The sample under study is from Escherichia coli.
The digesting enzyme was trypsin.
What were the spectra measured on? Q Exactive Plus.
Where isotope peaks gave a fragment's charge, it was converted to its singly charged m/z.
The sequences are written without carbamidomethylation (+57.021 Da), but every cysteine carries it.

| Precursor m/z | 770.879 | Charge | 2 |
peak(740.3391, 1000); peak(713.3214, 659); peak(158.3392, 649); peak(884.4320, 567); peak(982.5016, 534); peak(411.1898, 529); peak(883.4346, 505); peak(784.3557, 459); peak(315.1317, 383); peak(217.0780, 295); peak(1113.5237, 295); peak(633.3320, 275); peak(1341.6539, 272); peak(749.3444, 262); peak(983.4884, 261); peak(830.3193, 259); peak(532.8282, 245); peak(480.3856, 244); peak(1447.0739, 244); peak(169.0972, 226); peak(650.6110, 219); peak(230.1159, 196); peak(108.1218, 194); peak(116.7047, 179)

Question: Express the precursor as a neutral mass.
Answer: (m/z − 1.00728) × 2 = 1539.743 Da.

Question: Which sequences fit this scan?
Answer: QADLMVVAGTCFTK (confident, 99%)

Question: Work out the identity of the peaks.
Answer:
y6	713.3214
y7	784.3557
y8	883.4346
y9	982.5016
y10	1113.5237
y12	1341.6539
b3	315.1317
b4-NH3	411.1898
y8 M+1	884.4320

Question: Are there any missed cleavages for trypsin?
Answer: Missed cleavages: none.

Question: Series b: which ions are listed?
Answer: b3.

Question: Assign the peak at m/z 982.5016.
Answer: Ion: y9. m/z: 982.5016. Corresponds to the last 9 residues (VVAGTCFTK), charge 1+.

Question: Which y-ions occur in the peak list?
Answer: y6, y7, y8, y9, y10 and y12.